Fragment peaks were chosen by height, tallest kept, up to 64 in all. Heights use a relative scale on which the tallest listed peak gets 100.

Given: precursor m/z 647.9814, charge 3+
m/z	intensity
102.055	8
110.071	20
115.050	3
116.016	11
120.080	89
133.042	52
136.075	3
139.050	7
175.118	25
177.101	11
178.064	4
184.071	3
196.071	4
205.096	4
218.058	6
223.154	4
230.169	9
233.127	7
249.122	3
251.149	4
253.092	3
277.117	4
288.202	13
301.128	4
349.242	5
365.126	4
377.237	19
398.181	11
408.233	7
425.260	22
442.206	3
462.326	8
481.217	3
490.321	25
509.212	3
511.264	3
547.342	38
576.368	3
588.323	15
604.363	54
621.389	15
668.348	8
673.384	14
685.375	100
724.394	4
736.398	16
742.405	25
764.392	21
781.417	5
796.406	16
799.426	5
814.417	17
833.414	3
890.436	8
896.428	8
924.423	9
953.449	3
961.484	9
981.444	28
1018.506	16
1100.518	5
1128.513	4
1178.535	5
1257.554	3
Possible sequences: {"[TMT6plex]-FIGGC[Carbamidomethyl]C[Carbamidomethyl]GFEPYHIR": "almost certain"}
Modified residues: a TMT 6/10/11-plex tag on the N-terminus, carbamidomethylation on C5 and carbamidomethylation on C6
Elemental formula: C85[13C]4H129N22[15N]O22S2
Monoisotopic mass: 1940.9228 Da
Bonds covered: 13 of 13
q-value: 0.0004
Organism: Nematostella vectensis
Neutral mass: 1940.922 Da
Order taken from the database: none
What each peak is:
175.118	y1
288.202	y2
425.260	y3
588.323	y4
685.375	y5
814.417	y6
961.484	y7
1018.506	y8
1178.535	y9
377.237	b1
490.321	b2
547.342	b3
604.363	b4
764.392	b5
924.423	b6
981.444	b7
1128.513	b8
1257.554	b9
408.233	y3-NH3
668.348	y5-NH3
796.406	y6-H2O
349.242	a1
462.326	a2
576.368	a4
736.398	a5
896.428	a6
953.449	a7
1100.518	a8
115.050	int. GG
177.101	int. GF-CO
205.096	int. GF
218.058	int. GC[Carbamidomethyl]
223.154	int. HI-CO
249.122	int. FE-CO
251.149	int. HI
277.117	int. FE
301.128	int. YH
365.126	int. C[Carbamidomethyl]GF
398.181	int. PYH
511.264	int. PYHI
102.055	immonium E
110.071	immonium H
120.080	immonium F
133.042	immonium C(cam)
136.075	immonium Y
230.169	whole tag

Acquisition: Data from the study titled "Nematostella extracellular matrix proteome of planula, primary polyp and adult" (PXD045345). Organism: Nematostella vectensis. The sample: material: decellularized mesoglea (extracellular matrix). Protease used: trypsin. Acquired on Q Exactive.